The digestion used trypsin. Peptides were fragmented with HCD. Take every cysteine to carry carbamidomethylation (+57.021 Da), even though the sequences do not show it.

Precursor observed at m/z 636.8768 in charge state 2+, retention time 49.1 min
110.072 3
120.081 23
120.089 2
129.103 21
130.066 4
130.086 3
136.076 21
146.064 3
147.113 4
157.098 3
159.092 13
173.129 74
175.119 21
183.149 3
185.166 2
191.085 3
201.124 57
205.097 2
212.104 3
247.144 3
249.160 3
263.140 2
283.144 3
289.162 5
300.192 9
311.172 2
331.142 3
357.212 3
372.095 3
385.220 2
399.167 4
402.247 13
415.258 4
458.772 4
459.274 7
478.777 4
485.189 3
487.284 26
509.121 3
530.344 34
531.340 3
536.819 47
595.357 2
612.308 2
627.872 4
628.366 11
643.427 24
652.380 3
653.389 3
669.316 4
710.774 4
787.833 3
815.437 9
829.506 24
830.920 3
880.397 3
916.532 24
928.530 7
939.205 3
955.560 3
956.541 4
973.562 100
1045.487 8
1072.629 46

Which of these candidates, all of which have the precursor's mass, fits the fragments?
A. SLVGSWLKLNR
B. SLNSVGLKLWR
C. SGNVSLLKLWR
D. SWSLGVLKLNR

Final answer: A, SLVGSWLKLNR. How many b and y ions match? 16 for A, 4 for B, 1 for C and 5 for D.

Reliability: 99%
Peak labels:
129.10  int(VG-CO)
157.10  int(VG)
159.09  imm W
173.13  a2
175.12  y1
201.12  b2
289.16  y2
300.19  b3
331.14  int(GSW)
357.21  b4
385.22  y3-NH3
402.25  y3
415.26  y6^2
458.77  y7^2
487.28  y8^2
530.34  y4
536.82  y9^2
627.87  p-H2O^2
628.37  p-NH3^2
643.43  y5
829.51  y6
916.53  y7
956.54  y8-NH3
973.56  y8
1072.63  y9